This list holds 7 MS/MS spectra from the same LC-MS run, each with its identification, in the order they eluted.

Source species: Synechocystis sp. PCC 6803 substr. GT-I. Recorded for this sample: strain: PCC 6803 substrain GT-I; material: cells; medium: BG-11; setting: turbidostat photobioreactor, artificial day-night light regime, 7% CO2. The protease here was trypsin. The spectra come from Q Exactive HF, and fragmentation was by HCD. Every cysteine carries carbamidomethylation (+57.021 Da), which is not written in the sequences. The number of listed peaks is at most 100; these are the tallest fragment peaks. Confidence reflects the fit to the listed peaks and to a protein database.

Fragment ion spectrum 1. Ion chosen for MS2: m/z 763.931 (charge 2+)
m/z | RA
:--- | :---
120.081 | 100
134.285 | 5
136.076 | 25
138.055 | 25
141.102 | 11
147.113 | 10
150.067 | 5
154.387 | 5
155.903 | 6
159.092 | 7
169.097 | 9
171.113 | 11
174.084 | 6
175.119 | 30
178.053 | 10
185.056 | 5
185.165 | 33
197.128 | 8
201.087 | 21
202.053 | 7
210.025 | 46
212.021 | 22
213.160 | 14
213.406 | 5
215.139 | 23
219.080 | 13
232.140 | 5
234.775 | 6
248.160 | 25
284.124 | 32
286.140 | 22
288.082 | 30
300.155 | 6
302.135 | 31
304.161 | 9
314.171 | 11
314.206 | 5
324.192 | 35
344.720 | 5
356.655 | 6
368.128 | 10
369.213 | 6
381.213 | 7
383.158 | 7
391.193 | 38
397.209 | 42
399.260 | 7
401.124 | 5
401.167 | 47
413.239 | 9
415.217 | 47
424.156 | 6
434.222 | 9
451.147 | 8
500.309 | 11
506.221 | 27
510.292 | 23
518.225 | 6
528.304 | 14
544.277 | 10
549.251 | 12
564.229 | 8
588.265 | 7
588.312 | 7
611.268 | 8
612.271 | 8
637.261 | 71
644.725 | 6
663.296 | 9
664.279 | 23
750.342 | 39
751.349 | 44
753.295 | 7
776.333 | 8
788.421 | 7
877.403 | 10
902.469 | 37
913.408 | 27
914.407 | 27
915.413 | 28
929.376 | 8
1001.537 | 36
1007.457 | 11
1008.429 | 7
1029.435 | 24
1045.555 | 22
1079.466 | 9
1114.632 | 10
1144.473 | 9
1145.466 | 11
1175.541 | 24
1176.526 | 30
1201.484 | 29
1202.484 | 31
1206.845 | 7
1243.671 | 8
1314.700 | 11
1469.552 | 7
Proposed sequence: LVAELVNSIDQLGR
Posterior probability: 90%
Could also be: -
Annotation: 175.119 -> y1, 185.165 -> a2, 213.160 -> b2, 232.140 -> y2, 413.239 -> b4, 588.312 -> y5, 788.421 -> y7, 902.469 -> y8, 1001.537 -> y9, 1243.671 -> y11, 1314.700 -> y12

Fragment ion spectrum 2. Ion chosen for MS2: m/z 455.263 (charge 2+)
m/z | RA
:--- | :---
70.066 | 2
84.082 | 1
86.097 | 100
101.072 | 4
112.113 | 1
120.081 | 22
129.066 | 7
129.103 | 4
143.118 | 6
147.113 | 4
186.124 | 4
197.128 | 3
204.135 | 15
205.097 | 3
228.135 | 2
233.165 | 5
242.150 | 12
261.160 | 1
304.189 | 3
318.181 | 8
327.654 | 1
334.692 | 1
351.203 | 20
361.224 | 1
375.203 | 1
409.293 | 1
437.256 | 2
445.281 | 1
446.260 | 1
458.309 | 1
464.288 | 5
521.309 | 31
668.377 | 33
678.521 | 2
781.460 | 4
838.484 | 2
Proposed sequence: AGLFGLFGK
Posterior probability: 99%
Could also be: -
Annotation: 84.082 -> immonium K-NH3, 86.097 -> immonium L/I, 101.072 -> a2, 120.081 -> immonium F, 129.066 -> b2, 129.103 -> y1-H2O, 147.113 -> y1, 186.124 -> y2-H2O, 204.135 -> y2, 205.097 -> int FG, 242.150 -> b3, 261.160 -> y5 2+, 318.181 -> int GLF, 334.692 -> y6 2+, 351.203 -> y3, 375.203 -> int GLFG, 446.260 -> parent-H2O 2+, 464.288 -> y4, 521.309 -> y5, 668.377 -> y6, 781.460 -> y7, 838.484 -> y8

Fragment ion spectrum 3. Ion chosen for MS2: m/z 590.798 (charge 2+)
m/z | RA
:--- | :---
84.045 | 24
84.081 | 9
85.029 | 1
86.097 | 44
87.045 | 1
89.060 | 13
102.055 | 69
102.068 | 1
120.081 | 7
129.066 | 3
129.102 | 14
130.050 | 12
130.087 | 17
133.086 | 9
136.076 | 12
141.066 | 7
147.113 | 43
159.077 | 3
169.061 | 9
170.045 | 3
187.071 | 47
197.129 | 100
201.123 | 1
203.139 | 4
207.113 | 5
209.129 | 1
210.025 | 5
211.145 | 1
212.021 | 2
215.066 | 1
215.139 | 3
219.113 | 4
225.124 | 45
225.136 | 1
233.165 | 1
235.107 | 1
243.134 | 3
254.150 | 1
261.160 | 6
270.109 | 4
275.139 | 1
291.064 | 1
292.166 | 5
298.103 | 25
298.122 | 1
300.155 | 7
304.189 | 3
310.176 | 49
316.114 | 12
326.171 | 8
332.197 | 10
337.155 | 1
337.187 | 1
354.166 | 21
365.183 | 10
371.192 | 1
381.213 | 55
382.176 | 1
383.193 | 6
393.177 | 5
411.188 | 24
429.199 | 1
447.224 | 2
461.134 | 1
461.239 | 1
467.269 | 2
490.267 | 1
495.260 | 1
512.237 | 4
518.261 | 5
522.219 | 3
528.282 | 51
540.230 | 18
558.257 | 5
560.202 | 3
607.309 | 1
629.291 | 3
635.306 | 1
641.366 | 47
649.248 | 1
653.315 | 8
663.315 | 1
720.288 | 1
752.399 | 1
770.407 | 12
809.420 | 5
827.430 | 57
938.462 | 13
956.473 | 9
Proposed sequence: (pyro)-QLEGELFAYK
Posterior probability: 99%
Could also be: -
Annotation: 84.045 -> a1, 84.081 -> immonium K-NH3, 86.097 -> immonium L/I, 102.055 -> immonium E, 120.081 -> immonium F, 129.102 -> y1-H2O, 130.087 -> y1-NH3, 136.076 -> immonium Y, 147.113 -> y1, 159.077 -> int EG-CO, 169.061 -> int EG-H2O, 187.071 -> int EG, 197.129 -> a2, 207.113 -> b2-H2O, 215.139 -> int LE-CO, 219.113 -> int FA, 225.124 -> b2, 233.165 -> int LF-CO, 235.107 -> int AY, 243.134 -> int LE, 261.160 -> int LF, 292.166 -> y2-H2O, 298.103 -> int EGE-H2O, 300.155 -> int LEG, 310.176 -> y2, 316.114 -> int EGE, 326.171 -> a3, 332.197 -> int LFA, 354.166 -> b3, 381.213 -> y3, 382.176 -> int FAY, 383.193 -> a4, 393.177 -> b4-H2O, 411.188 -> b4, 429.199 -> int LEGE, 447.224 -> int GELF, 461.239 -> int ELFA, 495.260 -> int LFAY, 512.237 -> a5, 522.219 -> b5-H2O, 528.282 -> y4, 540.230 -> b5, 635.306 -> b6-H2O, 641.366 -> y5, 653.315 -> b6, 752.399 -> y6-H2O, 770.407 -> y6, 809.420 -> y7-H2O, 827.430 -> y7, 938.462 -> y8-H2O, 956.473 -> y8

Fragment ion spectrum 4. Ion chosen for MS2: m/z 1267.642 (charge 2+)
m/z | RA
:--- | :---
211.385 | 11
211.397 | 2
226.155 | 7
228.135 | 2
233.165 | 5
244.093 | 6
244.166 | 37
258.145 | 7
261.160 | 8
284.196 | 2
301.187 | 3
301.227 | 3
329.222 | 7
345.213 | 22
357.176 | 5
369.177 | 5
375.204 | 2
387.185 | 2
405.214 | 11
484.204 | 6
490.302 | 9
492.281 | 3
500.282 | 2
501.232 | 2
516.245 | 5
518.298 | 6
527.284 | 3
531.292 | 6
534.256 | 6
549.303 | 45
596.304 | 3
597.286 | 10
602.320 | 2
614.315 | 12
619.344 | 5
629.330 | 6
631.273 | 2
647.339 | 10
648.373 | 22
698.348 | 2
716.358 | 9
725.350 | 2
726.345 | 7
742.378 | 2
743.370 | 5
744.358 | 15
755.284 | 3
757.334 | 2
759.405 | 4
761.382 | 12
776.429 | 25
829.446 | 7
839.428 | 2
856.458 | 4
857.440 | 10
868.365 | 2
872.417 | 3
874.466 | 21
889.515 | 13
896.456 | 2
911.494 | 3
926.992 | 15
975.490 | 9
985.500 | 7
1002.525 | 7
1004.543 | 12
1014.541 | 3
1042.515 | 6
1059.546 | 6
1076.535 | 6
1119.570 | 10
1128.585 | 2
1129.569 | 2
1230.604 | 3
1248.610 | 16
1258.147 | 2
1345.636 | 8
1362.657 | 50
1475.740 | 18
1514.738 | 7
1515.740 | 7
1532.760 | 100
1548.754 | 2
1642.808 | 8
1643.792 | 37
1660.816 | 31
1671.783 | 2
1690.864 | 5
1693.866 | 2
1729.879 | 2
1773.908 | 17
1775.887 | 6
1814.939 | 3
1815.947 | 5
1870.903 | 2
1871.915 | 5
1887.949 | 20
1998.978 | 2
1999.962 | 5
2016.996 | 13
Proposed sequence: FLSGLENLQGLNEDDIQVGFTPK
Posterior probability: 99%
Could also be: -
Annotation: 226.155 -> y2-H2O, 228.135 -> int NL, 233.165 -> a2, 244.093 -> int EN, 244.166 -> y2, 258.145 -> int LSG, 261.160 -> b2, 345.213 -> y3, 357.176 -> int LEN, 387.185 -> int SGLE, 405.214 -> b4, 490.302 -> a5, 492.281 -> y4, 500.282 -> b5-H2O, 518.298 -> b5, 531.292 -> y5-H2O, 549.303 -> y5, 619.344 -> a6, 629.330 -> b6-H2O, 647.339 -> b6, 648.373 -> y6, 743.370 -> b7-H2O, 744.358 -> b7-NH3, 759.405 -> y7-NH3, 761.382 -> b7, 776.429 -> y7, 856.458 -> b8-H2O, 857.440 -> b8-NH3, 874.466 -> b8, 889.515 -> y8, 985.500 -> b9-NH3, 1002.525 -> b9, 1004.543 -> y9, 1042.515 -> b10-NH3, 1059.546 -> b10, 1119.570 -> y10, 1230.604 -> y11-H2O, 1248.610 -> y11, 1345.636 -> y12-NH3, 1362.657 -> y12, 1475.740 -> y13, 1514.738 -> y14-H2O, 1515.740 -> y14-NH3, 1532.760 -> y14, 1642.808 -> y15-H2O, 1643.792 -> y15-NH3, 1660.816 -> y15, 1773.908 -> y16, 1870.903 -> y17-NH3, 1871.915 -> y17-NH3 isotope, 1887.949 -> y17, 1998.978 -> y18-H2O, 1999.962 -> y18-NH3, 2016.996 -> y18

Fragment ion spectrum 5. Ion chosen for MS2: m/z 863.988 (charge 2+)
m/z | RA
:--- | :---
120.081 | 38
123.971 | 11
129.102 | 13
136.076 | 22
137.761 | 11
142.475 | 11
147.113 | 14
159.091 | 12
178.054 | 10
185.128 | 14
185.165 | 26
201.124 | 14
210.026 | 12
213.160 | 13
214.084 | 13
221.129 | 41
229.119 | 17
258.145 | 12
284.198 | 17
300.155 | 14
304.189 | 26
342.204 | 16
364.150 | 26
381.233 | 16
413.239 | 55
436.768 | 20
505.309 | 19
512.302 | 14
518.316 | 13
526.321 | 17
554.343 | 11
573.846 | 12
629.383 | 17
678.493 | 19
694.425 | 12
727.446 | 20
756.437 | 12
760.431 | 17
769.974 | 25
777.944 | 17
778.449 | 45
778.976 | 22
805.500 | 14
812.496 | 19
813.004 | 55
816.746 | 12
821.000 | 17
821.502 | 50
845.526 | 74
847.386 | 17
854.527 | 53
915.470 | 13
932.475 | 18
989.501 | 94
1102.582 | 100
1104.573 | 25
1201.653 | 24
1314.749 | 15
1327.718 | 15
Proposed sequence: IDLALVLGGDGTTLAAAR
Posterior probability: 90%
Could also be: -
Annotation: 201.124 -> a2, 229.119 -> b2, 284.198 -> int ALV, 300.155 -> int DLA, 342.204 -> b3, 413.239 -> b4, 526.321 -> b5, 760.431 -> y8, 932.475 -> y10, 989.501 -> y11, 1102.582 -> y12, 1201.653 -> y13, 1314.749 -> y14

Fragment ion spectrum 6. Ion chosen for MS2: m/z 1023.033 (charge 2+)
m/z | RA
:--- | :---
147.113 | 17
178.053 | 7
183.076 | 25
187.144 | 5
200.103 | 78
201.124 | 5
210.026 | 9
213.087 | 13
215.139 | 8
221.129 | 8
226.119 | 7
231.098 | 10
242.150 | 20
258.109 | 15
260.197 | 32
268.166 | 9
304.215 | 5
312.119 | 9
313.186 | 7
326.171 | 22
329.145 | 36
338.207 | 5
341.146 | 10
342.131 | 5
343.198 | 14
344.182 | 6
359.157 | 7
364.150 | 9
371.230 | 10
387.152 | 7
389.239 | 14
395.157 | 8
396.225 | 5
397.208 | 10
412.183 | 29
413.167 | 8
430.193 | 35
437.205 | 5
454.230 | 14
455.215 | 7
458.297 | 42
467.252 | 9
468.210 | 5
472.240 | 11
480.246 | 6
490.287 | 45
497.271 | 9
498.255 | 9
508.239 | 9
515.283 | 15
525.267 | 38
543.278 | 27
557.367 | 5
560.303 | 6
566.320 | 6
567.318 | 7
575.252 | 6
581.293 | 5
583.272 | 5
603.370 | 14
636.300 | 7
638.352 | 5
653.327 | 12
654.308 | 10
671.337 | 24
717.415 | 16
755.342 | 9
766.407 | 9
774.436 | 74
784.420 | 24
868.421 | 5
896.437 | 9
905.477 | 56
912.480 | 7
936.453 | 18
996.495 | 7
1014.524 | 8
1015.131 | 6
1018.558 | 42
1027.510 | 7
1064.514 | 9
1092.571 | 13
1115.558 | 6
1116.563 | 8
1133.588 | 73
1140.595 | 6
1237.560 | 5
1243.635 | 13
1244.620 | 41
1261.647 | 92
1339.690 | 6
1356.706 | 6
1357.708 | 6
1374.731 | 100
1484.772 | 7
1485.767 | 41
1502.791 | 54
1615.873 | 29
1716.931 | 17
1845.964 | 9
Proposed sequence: AQETLQLQDLMGNITELK
Posterior probability: 99%
Could also be: -
Annotation: 147.113 -> y1, 183.076 -> b2-NH3, 187.144 -> int TL-CO, 200.103 -> b2, 213.087 -> int ET-H2O, 215.139 -> int TL, 231.098 -> int ET, 242.150 -> int LQ, 258.109 -> int QE, 260.197 -> y2, 312.119 -> b3-NH3, 326.171 -> int ETL-H2O, 329.145 -> b3, 341.146 -> int QET-H2O, 343.198 -> int TLQ, 344.182 -> int ETL, 359.157 -> int QET, 371.230 -> y3-H2O, 389.239 -> y3, 412.183 -> b4-H2O, 413.167 -> b4-NH3, 430.193 -> b4, 472.240 -> int QETL, 490.287 -> y4, 515.283 -> a5, 525.267 -> b5-H2O, 543.278 -> b5, 603.370 -> y5, 653.327 -> b6-H2O, 654.308 -> b6-NH3, 671.337 -> b6, 717.415 -> y6, 766.407 -> b7-H2O, 774.436 -> y7, 784.420 -> b7, 905.477 -> y8, 912.480 -> b8, 1014.524 -> parent-NH3 2+, 1018.558 -> y9, 1027.510 -> b9, 1116.563 -> y10-NH3, 1133.588 -> y10, 1140.595 -> b10, 1243.635 -> y11-H2O, 1244.620 -> y11-NH3, 1261.647 -> y11, 1357.708 -> y12-NH3, 1374.731 -> y12, 1484.772 -> y13-H2O, 1485.767 -> y13-NH3, 1502.791 -> y13, 1615.873 -> y14, 1716.931 -> y15, 1845.964 -> y16

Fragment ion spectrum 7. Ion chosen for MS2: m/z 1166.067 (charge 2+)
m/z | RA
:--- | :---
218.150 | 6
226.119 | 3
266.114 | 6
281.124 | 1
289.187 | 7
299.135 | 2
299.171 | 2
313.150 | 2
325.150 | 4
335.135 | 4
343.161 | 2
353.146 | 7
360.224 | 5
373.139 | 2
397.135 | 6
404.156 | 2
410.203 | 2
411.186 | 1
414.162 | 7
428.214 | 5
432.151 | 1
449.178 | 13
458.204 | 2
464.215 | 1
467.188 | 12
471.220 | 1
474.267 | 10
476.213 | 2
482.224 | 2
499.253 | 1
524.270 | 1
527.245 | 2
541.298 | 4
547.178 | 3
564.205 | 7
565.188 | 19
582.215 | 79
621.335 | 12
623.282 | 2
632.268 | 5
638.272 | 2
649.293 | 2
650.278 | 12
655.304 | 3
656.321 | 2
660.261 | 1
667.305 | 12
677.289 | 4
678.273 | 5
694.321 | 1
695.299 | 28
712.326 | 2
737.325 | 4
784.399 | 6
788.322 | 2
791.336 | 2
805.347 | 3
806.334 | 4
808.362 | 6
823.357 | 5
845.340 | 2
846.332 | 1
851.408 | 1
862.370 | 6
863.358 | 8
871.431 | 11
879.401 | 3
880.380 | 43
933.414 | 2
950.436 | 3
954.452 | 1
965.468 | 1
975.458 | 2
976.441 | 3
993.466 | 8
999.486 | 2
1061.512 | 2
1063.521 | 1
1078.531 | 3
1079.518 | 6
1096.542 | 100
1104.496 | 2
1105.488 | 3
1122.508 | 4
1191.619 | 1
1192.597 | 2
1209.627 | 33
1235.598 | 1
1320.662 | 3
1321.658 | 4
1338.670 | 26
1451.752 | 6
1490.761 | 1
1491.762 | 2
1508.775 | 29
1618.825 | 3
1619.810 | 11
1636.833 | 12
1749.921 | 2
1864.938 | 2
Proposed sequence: (pyro)-QGPSNDIQGLELPQSYFNAAAK
Posterior probability: 99%
Could also be: -
Annotation: 218.150 -> y2, 226.119 -> int PQ, 266.114 -> b3, 281.124 -> int PSN-H2O, 289.187 -> y3, 299.135 -> int PSN, 299.171 -> int IQG, 313.150 -> int PQS, 325.150 -> a4, 335.135 -> b4-H2O, 343.161 -> int NDI, 353.146 -> b4, 360.224 -> y4, 414.162 -> int PSND, 428.214 -> int QGLE, 449.178 -> b5-H2O, 467.188 -> b5, 471.220 -> int NDIQ, 474.267 -> y5, 476.213 -> int PQSY, 527.245 -> int PSNDI, 564.205 -> b6-H2O, 565.188 -> b6-NH3, 582.215 -> b6, 621.335 -> y6, 623.282 -> int PQSYF, 655.304 -> int PSNDIQ, 667.305 -> a7, 677.289 -> b7-H2O, 678.273 -> b7-NH3, 695.299 -> b7, 737.325 -> int PQSYFN, 784.399 -> y7, 805.347 -> b8-H2O, 806.334 -> b8-NH3, 823.357 -> b8, 862.370 -> b9-H2O, 863.358 -> b9-NH3, 871.431 -> y8, 880.380 -> b9, 965.468 -> a10, 975.458 -> b10-H2O, 976.441 -> b10-NH3, 993.466 -> b10, 999.486 -> y9, 1078.531 -> y10-H2O, 1079.518 -> y10-NH3, 1096.542 -> y10, 1104.496 -> b11-H2O, 1105.488 -> b11-NH3, 1122.508 -> b11, 1191.619 -> y11-H2O, 1192.597 -> y11-NH3, 1209.627 -> y11, 1235.598 -> b12, 1320.662 -> y12-H2O, 1321.658 -> y12-H2O isotope, 1338.670 -> y12, 1451.752 -> y13, 1490.761 -> y14-H2O, 1491.762 -> y14-H2O isotope, 1508.775 -> y14, 1618.825 -> y15-H2O, 1619.810 -> y15-NH3, 1636.833 -> y15, 1749.921 -> y16, 1864.938 -> y17